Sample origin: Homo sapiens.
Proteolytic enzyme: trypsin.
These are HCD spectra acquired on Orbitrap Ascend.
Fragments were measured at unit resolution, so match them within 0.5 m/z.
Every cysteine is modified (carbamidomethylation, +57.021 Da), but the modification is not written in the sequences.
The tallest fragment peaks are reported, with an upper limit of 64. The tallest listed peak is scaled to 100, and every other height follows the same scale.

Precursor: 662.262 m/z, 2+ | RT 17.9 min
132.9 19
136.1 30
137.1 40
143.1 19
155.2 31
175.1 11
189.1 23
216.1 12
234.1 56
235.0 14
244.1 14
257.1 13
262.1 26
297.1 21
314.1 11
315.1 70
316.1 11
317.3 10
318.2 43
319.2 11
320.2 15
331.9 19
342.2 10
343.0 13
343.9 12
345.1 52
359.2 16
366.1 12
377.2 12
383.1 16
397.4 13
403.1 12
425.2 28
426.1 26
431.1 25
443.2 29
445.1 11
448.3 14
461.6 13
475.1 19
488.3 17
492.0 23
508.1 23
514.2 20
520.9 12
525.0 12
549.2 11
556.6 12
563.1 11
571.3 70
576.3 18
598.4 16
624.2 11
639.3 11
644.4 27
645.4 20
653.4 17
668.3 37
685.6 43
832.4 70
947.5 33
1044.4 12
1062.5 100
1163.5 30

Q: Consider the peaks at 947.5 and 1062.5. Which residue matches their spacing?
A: Here the gap is 115.0, a match for aspartate (D) with its residue mass of 115.0.

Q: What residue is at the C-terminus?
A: Lysine (K)

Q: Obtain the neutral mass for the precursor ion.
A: The m/z less the proton mass (1.00728), all multiplied by 2, is 1322.509 Da.

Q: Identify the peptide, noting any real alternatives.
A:
#1 CTDDFNGAQCK[Label:13C(6)15N(2)]	99%

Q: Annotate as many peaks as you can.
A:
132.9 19 n/a
136.1 30 n/a
137.1 40 y1-H2O
143.1 19 n/a
155.2 31 y1
175.1 11 n/a
189.1 23 n/a
216.1 12 n/a
234.1 56 a2
235.0 14 n/a
244.1 14 b2-H2O
257.1 13 n/a
262.1 26 b2
297.1 21 y2-H2O
314.1 11 n/a
315.1 70 y2
316.1 11 n/a
317.3 10 n/a
318.2 43 n/a
319.2 11 n/a
320.2 15 n/a
331.9 19 n/a
342.2 10 n/a
343.0 13 n/a
343.9 12 n/a
345.1 52 n/a
359.2 16 b3-H2O
366.1 12 n/a
377.2 12 b3
383.1 16 n/a
397.4 13 n/a
403.1 12 n/a
425.2 28 y3-H2O
426.1 26 n/a
431.1 25 n/a
443.2 29 y3
445.1 11 n/a
448.3 14 n/a
461.6 13 n/a
475.1 19 n/a
488.3 17 n/a
492.0 23 n/a
508.1 23 n/a
514.2 20 y4
520.9 12 n/a
525.0 12 n/a
549.2 11 n/a
556.6 12 n/a
563.1 11 n/a
571.3 70 y5
576.3 18 n/a
598.4 16 n/a
624.2 11 n/a
639.3 11 b5
644.4 27 n/a
645.4 20 n/a
653.4 17 p-H2O++
668.3 37 y6-NH3
685.6 43 n/a
832.4 70 y7
947.5 33 y8
1044.4 12 y9-H2O
1062.5 100 y9
1163.5 30 y10